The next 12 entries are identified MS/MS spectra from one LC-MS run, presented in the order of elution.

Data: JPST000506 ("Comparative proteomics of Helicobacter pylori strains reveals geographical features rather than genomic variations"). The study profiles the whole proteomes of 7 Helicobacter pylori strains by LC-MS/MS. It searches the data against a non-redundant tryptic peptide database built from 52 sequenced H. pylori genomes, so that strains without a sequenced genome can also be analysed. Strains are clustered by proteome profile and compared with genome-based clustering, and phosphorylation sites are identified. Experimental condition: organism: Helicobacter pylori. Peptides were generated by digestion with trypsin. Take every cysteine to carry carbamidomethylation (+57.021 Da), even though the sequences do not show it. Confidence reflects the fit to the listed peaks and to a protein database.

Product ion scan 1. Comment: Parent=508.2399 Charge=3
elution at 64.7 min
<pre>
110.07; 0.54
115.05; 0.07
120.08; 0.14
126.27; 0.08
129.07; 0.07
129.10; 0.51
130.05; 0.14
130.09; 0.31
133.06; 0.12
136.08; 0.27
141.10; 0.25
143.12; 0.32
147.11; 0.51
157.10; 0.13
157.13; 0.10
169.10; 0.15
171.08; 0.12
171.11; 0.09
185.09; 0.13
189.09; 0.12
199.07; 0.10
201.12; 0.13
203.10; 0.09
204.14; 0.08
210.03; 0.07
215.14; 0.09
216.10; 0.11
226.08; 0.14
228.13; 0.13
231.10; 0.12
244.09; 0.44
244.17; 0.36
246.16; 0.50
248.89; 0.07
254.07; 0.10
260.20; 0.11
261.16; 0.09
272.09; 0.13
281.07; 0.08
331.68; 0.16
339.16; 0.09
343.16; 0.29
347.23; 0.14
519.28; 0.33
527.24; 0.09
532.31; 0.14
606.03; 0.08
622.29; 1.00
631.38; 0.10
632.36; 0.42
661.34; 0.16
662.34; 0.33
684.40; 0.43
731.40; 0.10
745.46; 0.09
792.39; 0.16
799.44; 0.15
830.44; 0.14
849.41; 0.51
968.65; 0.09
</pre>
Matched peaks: 147.11: y1 +K, 260.20: y2 +L, 347.23: y3 +S, 622.29: y5 +DC, 792.39: y7 +GL, 849.41: y8 +G, 244.09: b2 +NE, 343.16: b3 +V, 129.10: y1-H2O, 130.09: y1-NH3, 226.08: b2-H2O, 527.24: b5-H2O, 216.10: a2, 228.13: int. GGL
Matches: {"NEVTTEGGLDCSLK": "99%"}
Modified residues: only the fixed ones
Calculated monoisotopic mass: 1521.6981 Da
Source protein: Pyridoxine 5'-phosphate synthase (pdxJ, O26102)
Taxon: Helicobacter pylori

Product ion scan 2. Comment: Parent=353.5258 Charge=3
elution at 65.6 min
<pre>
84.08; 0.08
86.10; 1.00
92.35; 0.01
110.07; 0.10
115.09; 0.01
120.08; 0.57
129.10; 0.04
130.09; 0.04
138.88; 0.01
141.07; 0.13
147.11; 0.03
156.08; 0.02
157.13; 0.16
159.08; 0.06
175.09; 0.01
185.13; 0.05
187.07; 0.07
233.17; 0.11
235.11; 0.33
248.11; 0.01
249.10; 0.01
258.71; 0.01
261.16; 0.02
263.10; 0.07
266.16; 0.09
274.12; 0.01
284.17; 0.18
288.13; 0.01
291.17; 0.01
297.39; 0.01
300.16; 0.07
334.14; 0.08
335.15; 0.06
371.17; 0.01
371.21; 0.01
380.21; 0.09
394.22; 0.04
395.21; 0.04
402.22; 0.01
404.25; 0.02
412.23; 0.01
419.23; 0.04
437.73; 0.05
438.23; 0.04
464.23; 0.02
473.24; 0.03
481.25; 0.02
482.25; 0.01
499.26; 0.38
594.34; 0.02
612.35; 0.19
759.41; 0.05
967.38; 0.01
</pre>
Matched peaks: 147.11: y1 +K, 284.17: y2 +H, 412.23: y3 +Q, 499.26: y4 +S, 612.35: y5 +L, 759.41: y6 +F, 380.21: y6++, 437.73: y7++ +D, 473.24: y8++ +A, 185.13: b2 +LA, 300.16: b3 +D, 129.10: y1-H2O, 130.09: y1-NH3, 266.16: y2-H2O, 394.22: y3-H2O, 395.21: y3-NH3, 481.25: y4-H2O, 594.34: y5-H2O, 157.13: a2, 159.08: int. AD-CO, 187.07: int. AD, 233.17: int. FL-CO, 235.11: int. DF-CO, 261.16: int. FL, 263.10: int. DF, 334.14: int. ADF, 84.08: imm K-NH3, 86.10: imm L/I, 110.07: imm H, 120.08: imm F
Matches: {"LADFLSQHK": "99%"}
Modified residues: none
Calculated monoisotopic mass: 1057.5556 Da

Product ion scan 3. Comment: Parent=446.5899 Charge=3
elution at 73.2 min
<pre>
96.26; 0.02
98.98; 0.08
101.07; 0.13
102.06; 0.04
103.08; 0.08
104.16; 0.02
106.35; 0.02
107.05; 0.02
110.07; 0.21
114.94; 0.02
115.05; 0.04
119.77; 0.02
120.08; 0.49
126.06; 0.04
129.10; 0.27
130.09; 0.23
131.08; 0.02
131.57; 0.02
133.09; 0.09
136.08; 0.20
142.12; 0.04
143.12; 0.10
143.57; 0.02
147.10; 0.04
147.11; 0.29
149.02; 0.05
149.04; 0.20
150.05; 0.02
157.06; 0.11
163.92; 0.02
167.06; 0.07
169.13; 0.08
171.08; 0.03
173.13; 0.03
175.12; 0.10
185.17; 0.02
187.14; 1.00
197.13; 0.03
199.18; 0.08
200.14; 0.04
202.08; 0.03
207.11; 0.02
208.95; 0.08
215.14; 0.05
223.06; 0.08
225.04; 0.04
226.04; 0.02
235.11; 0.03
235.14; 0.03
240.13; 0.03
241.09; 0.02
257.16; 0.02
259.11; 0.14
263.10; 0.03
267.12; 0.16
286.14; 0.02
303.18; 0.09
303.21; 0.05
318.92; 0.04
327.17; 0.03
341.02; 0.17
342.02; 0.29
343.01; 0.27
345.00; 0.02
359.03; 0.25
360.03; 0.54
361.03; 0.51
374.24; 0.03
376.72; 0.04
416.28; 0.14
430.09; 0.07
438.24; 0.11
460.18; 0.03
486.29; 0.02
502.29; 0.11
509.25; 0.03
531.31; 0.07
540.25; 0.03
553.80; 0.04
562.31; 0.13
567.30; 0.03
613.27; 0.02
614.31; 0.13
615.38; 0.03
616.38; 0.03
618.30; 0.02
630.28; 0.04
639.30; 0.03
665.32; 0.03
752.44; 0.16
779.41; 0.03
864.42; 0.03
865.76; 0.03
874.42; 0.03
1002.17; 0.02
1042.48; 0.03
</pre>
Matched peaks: 147.11: y1 +K, 374.24: y3 +NL, 502.29: y4 +Q, 615.38: y5 +I, 752.44: y6 +H, 376.72: y6++, 562.31: y10++, 215.14: b2 +TL, 129.10: y1-H2O, 130.09: y1-NH3, 553.80: y10-NH3++, 197.13: b2-H2O, 187.14: a2, 241.09: int. SNG-H2O, 259.11: int. SNG, 101.07: imm Q, 110.07: imm H
Matches: {"TLSNGIHIQNLK": "99%"}
Modified residues: none
Calculated monoisotopic mass: 1336.7463 Da

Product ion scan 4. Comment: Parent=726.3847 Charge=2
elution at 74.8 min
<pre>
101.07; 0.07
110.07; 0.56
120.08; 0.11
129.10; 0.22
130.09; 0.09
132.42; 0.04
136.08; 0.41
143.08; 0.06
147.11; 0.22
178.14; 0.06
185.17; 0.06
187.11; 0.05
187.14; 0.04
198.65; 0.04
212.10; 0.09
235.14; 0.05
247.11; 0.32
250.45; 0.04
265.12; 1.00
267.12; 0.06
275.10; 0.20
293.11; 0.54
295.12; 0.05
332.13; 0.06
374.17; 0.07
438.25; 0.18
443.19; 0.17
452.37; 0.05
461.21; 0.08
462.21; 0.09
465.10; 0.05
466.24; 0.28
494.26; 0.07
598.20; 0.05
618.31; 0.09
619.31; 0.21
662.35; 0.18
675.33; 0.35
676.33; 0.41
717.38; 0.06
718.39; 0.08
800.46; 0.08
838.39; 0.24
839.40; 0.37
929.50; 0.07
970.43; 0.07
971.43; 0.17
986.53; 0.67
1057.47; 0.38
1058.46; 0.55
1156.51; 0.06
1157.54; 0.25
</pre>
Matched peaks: 147.11: y1 +K, 494.26: y4 +AFE, 662.35: y6 +PA, 986.53: y9 +PLN, 466.24: b4, 129.10: y1-H2O, 130.09: y1-NH3, 438.25: a4, 717.38: precursor-H2O++, 101.07: imm Q, 110.07: imm H, 120.08: imm F
Matches: {"LSQHPLNPAAFEK": "90%"}
Modified residues: none
Calculated monoisotopic mass: 1450.7569 Da

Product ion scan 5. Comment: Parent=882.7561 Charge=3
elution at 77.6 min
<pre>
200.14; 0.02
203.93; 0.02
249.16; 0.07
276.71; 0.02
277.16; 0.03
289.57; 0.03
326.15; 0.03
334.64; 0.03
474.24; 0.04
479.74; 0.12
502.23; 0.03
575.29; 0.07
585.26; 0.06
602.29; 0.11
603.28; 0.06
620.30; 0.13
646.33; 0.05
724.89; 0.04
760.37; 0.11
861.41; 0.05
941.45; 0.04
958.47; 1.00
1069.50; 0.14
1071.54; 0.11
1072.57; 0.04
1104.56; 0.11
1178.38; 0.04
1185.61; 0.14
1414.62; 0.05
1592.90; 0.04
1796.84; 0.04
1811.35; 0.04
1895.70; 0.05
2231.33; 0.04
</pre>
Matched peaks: 474.24: y4, 575.29: y5 +T, 646.33: y6 +A, 760.37: y7 +N, 861.41: y8 +T, 958.47: y9 +P, 479.74: y9++, 1071.54: y10 +L, 1185.61: y11 +N, 277.16: b2 +YL, 620.30: b6, 941.45: y9-NH3, 502.23: b5-NH3, 602.29: b6-H2O, 603.28: b6-NH3, 249.16: a2
Matches: {"YLGNATPAENGGNTTNLPTNATNNAR": "90%"}
Modified residues: none
Calculated monoisotopic mass: 2645.2430 Da
Source protein: Vacuolating cytotoxin autotransporter (vacA, A0A286P1E1)
Taxon: Helicobacter pylori

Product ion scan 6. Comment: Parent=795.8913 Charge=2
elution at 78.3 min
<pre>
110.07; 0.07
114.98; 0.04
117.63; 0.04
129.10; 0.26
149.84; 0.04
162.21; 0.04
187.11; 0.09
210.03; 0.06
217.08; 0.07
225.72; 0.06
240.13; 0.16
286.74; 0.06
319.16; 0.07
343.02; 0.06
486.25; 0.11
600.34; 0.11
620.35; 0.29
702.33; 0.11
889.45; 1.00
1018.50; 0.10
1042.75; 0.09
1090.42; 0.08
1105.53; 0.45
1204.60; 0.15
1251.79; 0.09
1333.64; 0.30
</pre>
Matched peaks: 620.35: y5, 889.45: y8 +PGD, 1018.50: y9 +E, 1105.53: y10 +S, 1204.60: y11 +V, 1333.64: y12 +E, 486.25: b4, 702.33: b6 +SE, 240.13: b2-H2O, 187.11: int. VS, 217.08: int. SE
Matches: {"KEEVSEPGDANIFR": "90%"}
Modified residues: none
Calculated monoisotopic mass: 1589.7686 Da
Source protein: Transcriptional regulatory protein ArsR (arsR, O24973)
Taxon: Helicobacter pylori

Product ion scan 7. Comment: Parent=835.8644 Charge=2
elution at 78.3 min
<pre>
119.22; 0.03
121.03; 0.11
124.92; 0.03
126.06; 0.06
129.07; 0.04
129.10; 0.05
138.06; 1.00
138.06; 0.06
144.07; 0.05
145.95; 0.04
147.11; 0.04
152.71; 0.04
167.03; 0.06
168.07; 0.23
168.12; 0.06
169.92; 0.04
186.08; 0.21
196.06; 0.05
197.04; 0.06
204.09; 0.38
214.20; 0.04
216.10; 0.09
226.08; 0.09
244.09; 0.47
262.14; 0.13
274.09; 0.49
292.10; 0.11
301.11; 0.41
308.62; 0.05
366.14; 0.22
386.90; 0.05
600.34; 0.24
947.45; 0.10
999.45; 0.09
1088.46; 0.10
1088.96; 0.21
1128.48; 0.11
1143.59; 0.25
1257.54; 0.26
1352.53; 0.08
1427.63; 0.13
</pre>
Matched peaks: 147.11: y1 +K, 262.14: y2 +D, 999.45: y8, 1128.48: y9 +E, 1257.54: y10 +E, 1427.63: y12 +GI, 244.09: b2 +NE, 301.11: b3 +G, 129.10: y1-H2O, 226.08: b2-H2O, 216.10: a2
Matches: {"NEGIEESEMFKDDK": "99%"}
Modified residues: none
Calculated monoisotopic mass: 1669.7141 Da

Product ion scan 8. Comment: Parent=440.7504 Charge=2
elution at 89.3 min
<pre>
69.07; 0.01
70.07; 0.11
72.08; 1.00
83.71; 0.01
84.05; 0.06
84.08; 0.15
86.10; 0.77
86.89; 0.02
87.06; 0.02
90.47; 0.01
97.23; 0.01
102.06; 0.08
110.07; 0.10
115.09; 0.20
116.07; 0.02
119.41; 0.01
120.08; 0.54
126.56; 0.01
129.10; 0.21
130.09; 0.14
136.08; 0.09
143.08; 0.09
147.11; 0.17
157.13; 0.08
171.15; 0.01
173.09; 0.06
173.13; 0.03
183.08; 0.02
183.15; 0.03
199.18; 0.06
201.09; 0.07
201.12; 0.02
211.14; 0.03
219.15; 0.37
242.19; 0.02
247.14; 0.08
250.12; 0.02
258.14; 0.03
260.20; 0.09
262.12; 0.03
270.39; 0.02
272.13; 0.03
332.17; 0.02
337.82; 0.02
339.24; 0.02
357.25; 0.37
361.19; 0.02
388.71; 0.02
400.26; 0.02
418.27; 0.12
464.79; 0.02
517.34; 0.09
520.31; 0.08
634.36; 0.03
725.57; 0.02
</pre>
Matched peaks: 147.11: y1 +K, 260.20: y2 +L, 357.25: y3 +P, 520.31: y4 +Y, 634.36: y5 +N, 247.14: b2 +VF, 361.19: b3 +N, 129.10: y1-H2O, 130.09: y1-NH3, 242.19: y2-H2O, 339.24: y3-H2O, 219.15: a2, 183.15: int. PL-CO, 211.14: int. PL, 262.12: int. FN, 70.07: imm P, 72.08: imm V, 84.08: imm K-NH3, 86.10: imm L/I, 87.06: imm N, 120.08: imm F, 136.08: imm Y
Matches: {"VFNYPLK": "98%"}
Modified residues: none
Calculated monoisotopic mass: 879.4854 Da

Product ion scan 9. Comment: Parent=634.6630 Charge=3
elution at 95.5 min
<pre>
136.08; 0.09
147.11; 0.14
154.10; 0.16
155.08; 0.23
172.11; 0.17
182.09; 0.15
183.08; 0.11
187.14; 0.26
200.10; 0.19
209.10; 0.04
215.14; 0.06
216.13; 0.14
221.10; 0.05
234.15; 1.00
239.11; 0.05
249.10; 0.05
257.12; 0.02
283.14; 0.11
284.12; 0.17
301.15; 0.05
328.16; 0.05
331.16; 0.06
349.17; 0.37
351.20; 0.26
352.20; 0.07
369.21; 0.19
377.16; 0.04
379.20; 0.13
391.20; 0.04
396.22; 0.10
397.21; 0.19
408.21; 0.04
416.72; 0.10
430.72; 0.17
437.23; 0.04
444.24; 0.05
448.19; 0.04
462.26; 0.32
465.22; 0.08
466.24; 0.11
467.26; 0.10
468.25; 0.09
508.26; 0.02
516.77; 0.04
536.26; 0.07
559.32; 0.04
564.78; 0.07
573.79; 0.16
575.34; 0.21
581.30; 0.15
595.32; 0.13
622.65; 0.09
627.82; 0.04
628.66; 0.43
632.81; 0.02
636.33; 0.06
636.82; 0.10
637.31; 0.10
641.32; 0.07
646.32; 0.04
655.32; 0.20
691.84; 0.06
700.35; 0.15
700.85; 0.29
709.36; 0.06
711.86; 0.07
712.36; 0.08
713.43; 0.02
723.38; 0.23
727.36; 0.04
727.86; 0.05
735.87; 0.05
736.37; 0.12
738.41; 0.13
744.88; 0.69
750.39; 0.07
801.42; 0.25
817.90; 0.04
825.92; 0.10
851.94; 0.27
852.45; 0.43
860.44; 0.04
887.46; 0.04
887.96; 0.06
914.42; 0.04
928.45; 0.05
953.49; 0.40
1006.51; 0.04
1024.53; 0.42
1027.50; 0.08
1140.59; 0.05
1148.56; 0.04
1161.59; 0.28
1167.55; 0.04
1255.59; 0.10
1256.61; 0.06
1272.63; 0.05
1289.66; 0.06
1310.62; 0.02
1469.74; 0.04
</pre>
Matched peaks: 147.11: y1 +K, 234.15: y2 +S, 349.17: y3 +D, 462.26: y4 +L, 575.34: y5 +L, 738.41: y6 +Y, 852.45: y7 +N, 953.49: y8 +T, 1024.53: y9 +A, 1161.59: y10 +H, 581.30: y10++, 1289.66: y11 +Q, 709.36: y12++ +Q, 744.88: y13++ +A, 801.42: y14++ +L, 851.94: y15++ +T, 887.46: y16++ +A, 200.10: b2 +QA, 301.15: b3 +T, 216.13: y2-H2O, 331.16: y3-H2O, 444.24: y4-H2O, 1006.51: y9-H2O, 1272.63: y11-NH3, 636.33: y11-H2O++, 636.82: y11-NH3++, 700.35: y12-H2O++, 700.85: y12-NH3++, 735.87: y13-H2O++, 736.37: y13-NH3++, 182.09: b2-H2O, 183.08: b2-NH3, 283.14: b3-H2O, 284.12: b3-NH3, 396.22: b4-H2O, 397.21: b4-NH3, 467.26: b5-H2O, 468.25: b5-NH3, 595.32: b6-H2O, 723.38: b7-H2O, 860.44: b8-H2O, 430.72: b8-H2O++, 466.24: b9-H2O++, 516.77: b10-H2O++, 573.79: b11-H2O++, 1310.62: b12-NH3, 655.32: b12-H2O++, 711.86: b13-H2O++, 825.92: b15-H2O++, 172.11: a2, 628.66: precursor-H2O+++, 187.14: int. TL-CO, 209.10: int. HA, 215.14: int. TL, 257.12: int. QQ, 328.16: int. AQQ, 391.20: int. NYL, 465.22: int. AQQH, 136.08: imm Y, 637.31: y11-NH3++ isotope, 712.36: b13-H2O++ isotope, 887.96: y16++ isotope
Matches: {"QATLAQQHATNYLLDSK": "99%"}
Modified residues: none
Calculated monoisotopic mass: 1900.9643 Da

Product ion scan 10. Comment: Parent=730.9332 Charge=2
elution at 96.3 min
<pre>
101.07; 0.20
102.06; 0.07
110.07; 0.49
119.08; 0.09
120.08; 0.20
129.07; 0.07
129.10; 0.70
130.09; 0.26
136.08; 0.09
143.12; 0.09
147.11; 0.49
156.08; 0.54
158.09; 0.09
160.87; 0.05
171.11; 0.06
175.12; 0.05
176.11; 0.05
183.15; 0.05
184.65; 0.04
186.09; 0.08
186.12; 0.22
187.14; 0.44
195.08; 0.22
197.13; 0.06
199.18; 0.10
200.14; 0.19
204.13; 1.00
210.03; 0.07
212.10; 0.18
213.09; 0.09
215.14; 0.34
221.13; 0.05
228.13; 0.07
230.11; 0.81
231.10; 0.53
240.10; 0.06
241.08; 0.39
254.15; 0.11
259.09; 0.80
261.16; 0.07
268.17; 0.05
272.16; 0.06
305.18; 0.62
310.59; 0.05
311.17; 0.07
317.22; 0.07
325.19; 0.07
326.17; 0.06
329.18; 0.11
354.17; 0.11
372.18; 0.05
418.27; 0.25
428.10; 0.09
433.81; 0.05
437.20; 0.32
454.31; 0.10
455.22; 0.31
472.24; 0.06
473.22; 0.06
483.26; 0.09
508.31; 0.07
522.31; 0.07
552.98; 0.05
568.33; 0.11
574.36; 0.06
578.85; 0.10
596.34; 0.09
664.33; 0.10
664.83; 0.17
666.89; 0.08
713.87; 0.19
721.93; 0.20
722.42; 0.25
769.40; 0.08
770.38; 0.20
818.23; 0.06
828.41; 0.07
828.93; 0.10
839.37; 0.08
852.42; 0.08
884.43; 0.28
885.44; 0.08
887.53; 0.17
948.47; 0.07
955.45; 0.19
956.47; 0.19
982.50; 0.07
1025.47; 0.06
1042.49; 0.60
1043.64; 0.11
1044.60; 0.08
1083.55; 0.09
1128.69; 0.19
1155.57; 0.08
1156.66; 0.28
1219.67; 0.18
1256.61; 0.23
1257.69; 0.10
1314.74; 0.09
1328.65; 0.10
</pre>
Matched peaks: 147.11: y1 +K, 204.13: y2 +G, 305.18: y3 +T, 418.27: y4 +L, 574.36: y6 +GV, 1219.67: y11, 666.89: y12++ +L, 522.31: b9++, 1156.66: b10 +L, 578.85: b10++, 1314.74: b12 +TG, 129.10: y1-H2O, 130.09: y1-NH3, 186.12: y2-H2O, 1128.69: a10, 721.93: precursor-H2O++, 722.42: precursor-NH3++, 254.15: int. LTG-H2O, 272.16: int. LTG, 102.06: imm E, 120.08: imm F
Matches: {"KLVNRFEGVLTGK": "99%"}
Modified residues: none
Calculated monoisotopic mass: 1459.8511 Da
Source protein: NADP-specific glutamate dehydrogenase (gdhA, P55990)
Taxon: Helicobacter pylori

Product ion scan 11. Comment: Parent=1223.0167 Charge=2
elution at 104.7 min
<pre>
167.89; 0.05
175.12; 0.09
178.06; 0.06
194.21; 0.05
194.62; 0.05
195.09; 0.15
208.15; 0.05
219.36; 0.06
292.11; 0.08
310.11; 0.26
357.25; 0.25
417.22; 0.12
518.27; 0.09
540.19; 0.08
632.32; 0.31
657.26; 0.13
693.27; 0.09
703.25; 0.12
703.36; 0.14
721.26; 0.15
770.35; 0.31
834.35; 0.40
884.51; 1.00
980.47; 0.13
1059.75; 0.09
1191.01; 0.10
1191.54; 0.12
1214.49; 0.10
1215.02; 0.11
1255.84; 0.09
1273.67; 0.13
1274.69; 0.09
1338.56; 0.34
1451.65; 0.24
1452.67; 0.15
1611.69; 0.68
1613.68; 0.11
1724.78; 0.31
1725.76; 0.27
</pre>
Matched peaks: 175.12: y1 +R, 417.22: y4 +GGQ, 518.27: y5 +T, 632.32: y6 +N, 703.36: y7 +A, 980.47: y9 +NY, 1338.56: y12 +DNE, 1451.65: y13 +L, 1611.69: y14 +C, 1724.78: y15 +I, 195.09: b2 +GH, 310.11: b3 +D, 721.26: b6 +M(+15.99)TY, 834.35: b7 +I, 292.11: b3-H2O, 540.19: b5-H2O, 657.26: b6-CH4SO, 703.25: b6-H2O, 770.35: b7-CH4SO, 693.27: a6, 1191.01: precursor-CH4SO++, 1214.49: precursor-NH3++
Matches: {"GHDM(+15.99)TYICLDNENYANTGGQR": "99%"}
Modified residues: oxidation on M4
Calculated monoisotopic mass: 2444.0121 Da

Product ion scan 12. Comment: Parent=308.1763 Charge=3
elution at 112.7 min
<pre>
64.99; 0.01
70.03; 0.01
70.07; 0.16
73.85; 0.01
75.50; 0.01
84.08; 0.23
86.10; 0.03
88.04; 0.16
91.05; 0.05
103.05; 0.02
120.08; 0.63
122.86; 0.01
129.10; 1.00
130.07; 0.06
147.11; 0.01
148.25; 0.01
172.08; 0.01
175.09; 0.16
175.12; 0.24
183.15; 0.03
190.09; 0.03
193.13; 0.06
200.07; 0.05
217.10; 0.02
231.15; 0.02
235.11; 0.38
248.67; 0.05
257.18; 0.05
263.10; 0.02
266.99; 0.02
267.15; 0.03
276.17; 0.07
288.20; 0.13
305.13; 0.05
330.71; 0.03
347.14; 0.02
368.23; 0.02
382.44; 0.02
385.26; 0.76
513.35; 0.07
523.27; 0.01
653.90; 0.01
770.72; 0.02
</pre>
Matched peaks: 175.12: y1 +R, 288.20: y2 +L, 385.26: y3 +P, 193.13: y3++, 513.35: y4 +K, 257.18: y4++, 330.71: y5++ +F, 263.10: b2 +DF, 368.23: y3-NH3, 248.67: y4-NH3++, 88.04: a1, 235.11: a2, 276.17: int. FK, 70.07: imm P, 84.08: imm K-NH3, 86.10: imm L/I, 120.08: imm F
Matches: {"DFFKPLR": "99%"}
Modified residues: none
Calculated monoisotopic mass: 921.5072 Da
Source protein: GlutamylGlutaminyl-tRNA synthetase (gltX2, O25360)
Taxon: Helicobacter pylori